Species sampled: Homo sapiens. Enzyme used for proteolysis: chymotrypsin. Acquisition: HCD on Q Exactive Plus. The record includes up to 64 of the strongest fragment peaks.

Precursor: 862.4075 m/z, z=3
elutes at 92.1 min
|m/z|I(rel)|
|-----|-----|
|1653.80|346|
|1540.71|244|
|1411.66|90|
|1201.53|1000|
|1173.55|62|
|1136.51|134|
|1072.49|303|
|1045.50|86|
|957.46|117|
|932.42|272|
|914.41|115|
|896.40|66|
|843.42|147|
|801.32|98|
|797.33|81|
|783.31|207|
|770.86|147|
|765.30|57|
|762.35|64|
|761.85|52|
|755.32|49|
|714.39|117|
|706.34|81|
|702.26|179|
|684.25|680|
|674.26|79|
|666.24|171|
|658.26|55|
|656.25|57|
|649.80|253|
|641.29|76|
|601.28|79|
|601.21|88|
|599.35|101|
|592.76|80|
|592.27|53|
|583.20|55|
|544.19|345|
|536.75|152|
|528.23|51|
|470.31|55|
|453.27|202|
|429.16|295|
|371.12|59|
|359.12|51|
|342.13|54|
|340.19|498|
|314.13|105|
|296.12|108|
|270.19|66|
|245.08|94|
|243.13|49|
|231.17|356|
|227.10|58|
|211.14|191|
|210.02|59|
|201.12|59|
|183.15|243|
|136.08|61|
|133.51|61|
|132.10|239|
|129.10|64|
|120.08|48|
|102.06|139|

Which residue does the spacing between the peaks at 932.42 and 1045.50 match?
A gap of 113.08 fits leucine or isoleucine (L/I), residue mass 113.08.

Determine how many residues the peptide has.
It contains 23 residues.

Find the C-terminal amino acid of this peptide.
Leucine or isoleucine, L/I.

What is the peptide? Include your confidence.
IRVTEDENDEPIEIPSEDDGTVL - 0.99

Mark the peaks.
132.10 -> y_1; 231.17 -> y_2; 932.42 -> y_9; 1045.50 -> y_10; 270.19 -> b_2; 470.31 -> b_4; 599.35 -> b_5; 843.42 -> b_7; 957.46 -> b_8; 1072.49 -> b_9; 536.75 -> b_9^2; 1201.53 -> b_10; 601.28 -> b_10^2; 649.80 -> b_11^2; 1411.66 -> b_12; 706.34 -> b_12^2; 1540.71 -> b_13; 770.86 -> b_13^2; 1653.80 -> b_14; 914.41 -> y_9-H2O; 528.23 -> b_9-NH3^2; 592.27 -> b_10-H2O^2; 592.76 -> b_10-NH3^2; 641.29 -> b_11-NH3^2; 761.85 -> b_13-H2O^2; 762.35 -> b_13-NH3^2; 183.15 -> internal PI-CO; 201.12 -> internal VT; 211.14 -> internal PI; 227.10 -> internal EP; 243.13 -> internal IE; 245.08 -> internal ED; 296.12 -> internal PSE-H2O; 314.13 -> internal PSE; 340.19 -> internal EPI; 342.13 -> internal DEP; 359.12 -> internal DEN; 429.16 -> internal PSED; 453.27 -> internal PIEI; 544.19 -> internal PSEDD; 601.21 -> internal PSEDDG; 102.06 -> imm. E